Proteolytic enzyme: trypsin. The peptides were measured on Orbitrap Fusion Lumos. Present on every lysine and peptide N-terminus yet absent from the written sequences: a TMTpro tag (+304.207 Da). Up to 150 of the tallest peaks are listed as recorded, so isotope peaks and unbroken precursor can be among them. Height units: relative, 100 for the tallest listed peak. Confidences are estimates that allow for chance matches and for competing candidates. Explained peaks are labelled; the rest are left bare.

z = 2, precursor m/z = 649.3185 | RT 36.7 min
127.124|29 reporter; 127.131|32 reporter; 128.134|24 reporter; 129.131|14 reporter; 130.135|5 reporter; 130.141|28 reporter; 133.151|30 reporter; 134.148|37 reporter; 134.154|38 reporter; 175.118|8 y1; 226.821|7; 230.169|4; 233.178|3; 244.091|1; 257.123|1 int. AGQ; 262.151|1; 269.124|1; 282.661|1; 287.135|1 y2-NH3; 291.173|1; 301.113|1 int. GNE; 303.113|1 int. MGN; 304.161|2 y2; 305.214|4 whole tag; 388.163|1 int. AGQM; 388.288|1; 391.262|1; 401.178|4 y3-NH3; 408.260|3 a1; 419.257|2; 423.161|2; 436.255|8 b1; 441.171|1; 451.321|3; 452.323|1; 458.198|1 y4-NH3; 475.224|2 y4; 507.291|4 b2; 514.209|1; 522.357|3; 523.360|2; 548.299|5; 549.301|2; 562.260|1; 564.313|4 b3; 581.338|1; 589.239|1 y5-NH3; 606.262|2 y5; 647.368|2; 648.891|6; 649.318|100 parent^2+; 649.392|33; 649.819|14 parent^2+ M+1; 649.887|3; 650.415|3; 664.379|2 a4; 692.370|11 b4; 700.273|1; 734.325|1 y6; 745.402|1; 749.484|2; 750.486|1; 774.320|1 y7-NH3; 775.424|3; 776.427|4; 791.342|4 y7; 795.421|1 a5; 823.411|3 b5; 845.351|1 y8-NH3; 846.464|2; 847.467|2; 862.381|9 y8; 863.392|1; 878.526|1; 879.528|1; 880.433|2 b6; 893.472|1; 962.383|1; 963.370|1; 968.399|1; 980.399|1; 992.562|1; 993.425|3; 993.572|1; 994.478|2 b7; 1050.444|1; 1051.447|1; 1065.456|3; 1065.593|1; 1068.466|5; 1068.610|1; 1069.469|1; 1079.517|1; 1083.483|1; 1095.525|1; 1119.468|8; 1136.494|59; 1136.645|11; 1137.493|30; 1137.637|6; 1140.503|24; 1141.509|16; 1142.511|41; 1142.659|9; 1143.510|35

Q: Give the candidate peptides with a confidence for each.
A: MAGQMGNER
Estimated confidence: almost certain, 99%

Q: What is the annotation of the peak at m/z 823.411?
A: The peak at m/z 823.411 belongs to b5, i.e. the first 5 residues (MAGQM), charge 1+.

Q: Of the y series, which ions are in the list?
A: y1, y2, y4, y5, y6, y7 and y8.

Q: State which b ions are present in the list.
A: b1, b2, b3, b4, b5, b6 and b7.